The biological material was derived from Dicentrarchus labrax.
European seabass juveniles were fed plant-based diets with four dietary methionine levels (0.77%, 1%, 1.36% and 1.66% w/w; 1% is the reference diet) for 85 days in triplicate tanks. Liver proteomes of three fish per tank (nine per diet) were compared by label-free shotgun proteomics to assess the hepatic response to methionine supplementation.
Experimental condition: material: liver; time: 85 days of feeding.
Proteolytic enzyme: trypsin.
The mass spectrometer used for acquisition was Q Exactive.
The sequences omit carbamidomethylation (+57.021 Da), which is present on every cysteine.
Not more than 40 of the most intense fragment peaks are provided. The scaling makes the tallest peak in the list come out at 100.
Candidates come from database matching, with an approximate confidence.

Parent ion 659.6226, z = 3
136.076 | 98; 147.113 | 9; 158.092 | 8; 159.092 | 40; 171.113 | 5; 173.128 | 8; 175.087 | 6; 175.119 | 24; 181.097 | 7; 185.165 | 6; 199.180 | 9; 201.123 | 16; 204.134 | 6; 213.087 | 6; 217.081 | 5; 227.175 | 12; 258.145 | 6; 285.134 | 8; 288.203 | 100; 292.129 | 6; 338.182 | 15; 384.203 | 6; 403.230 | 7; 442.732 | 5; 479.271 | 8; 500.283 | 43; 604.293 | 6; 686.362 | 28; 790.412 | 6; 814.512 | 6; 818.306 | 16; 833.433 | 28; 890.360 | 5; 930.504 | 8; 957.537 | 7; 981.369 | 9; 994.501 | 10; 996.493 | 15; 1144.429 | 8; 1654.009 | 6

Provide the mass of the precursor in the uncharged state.
The expression (m/z − 1.00728) × 3 evaluates to 1975.846 Da.

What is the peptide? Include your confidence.
VFHCNCYYFWPDLR
Confidence in the match: 99%

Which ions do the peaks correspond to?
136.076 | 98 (imm Y); 147.113 | 9 (none); 158.092 | 8 (y1-NH3); 159.092 | 40 (imm W); 171.113 | 5 (none); 173.128 | 8 (none); 175.087 | 6 (none); 175.119 | 24 (y1); 181.097 | 7 (none); 185.165 | 6 (none); 199.180 | 9 (none); 201.123 | 16 (none); 204.134 | 6 (none); 213.087 | 6 (internal-PD); 217.081 | 5 (none); 227.175 | 12 (none); 258.145 | 6 (none); 285.134 | 8 (internal-FH); 288.203 | 100 (y2); 292.129 | 6 (none); 338.182 | 15 (none); 384.203 | 6 (b3); 403.230 | 7 (y3); 442.732 | 5 (none); 479.271 | 8 (none); 500.283 | 43 (y4); 604.293 | 6 (none); 686.362 | 28 (y5); 790.412 | 6 (none); 814.512 | 6 (none); 818.306 | 16 (b6); 833.433 | 28 (y6); 890.360 | 5 (none); 930.504 | 8 (none); 957.537 | 7 (none); 981.369 | 9 (b7); 994.501 | 10 (none); 996.493 | 15 (y7); 1144.429 | 8 (b8); 1654.009 | 6 (none)

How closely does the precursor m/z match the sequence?
Computed m/z 659.6239, giving -1.9 ppm error.

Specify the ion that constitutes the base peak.
The m/z 288.203 peak is y2, meaning the last 2 residues (LR), charge 1+.

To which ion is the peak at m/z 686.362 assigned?
The signal at m/z 686.362 corresponds to y5, namely the last 5 residues (WPDLR), charge 1+.

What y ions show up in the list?
y1, y2, y3, y4, y5, y6 and y7.